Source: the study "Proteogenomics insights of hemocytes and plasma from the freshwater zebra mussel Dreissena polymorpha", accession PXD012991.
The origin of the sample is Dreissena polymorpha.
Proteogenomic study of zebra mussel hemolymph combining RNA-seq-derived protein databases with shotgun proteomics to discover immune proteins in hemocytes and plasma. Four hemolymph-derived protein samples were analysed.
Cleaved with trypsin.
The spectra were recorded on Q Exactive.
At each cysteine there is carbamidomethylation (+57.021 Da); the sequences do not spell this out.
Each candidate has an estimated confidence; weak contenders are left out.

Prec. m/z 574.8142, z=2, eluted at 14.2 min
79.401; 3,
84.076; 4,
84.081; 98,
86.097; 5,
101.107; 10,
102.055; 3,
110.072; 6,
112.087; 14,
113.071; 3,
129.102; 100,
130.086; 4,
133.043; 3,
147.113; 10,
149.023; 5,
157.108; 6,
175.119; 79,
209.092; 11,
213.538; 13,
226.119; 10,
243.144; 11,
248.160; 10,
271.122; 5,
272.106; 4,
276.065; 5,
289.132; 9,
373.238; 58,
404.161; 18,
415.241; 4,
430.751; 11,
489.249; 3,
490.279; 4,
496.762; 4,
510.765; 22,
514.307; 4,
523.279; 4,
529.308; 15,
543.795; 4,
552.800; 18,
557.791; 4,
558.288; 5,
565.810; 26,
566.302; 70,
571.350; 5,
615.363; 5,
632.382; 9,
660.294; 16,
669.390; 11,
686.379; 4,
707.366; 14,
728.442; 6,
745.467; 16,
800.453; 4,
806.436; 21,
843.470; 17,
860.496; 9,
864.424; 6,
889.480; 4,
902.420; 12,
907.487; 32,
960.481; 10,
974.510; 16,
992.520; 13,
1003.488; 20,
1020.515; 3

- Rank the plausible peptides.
  KCDLTVTRR
Probability: 99%

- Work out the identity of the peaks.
  84.081 imm K-NH3, 86.097 imm L/I, 101.107 a1+, 112.087 imm R-NH3, 133.043 imm C(cam), 157.108 y1-H2O+, 175.119 y1+, 271.122 b2-H2O+, 272.106 b2-NH3+, 276.065 internal CD, 289.132 b2+, 373.238 y6++, 404.161 b3+, 415.241 y3-NH3+, 430.751 y7++, 510.765 y8++, 514.307 y4-NH3+, 565.810 parent-H2O++, 566.302 parent-NH3++, 615.363 y5-NH3+, 632.382 y5+, 728.442 y6-NH3+, 745.467 y6+, 843.470 y7-NH3+, 860.496 y7+, 974.510 b8+, 1003.488 y8-NH3+, 1020.515 y8+

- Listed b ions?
  b2, b3 and b8.

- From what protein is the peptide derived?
  Uncharacterized protein (DPMN_051788, A0A9D4HNP1), residues 56 to 64 (shared; other genes: 2).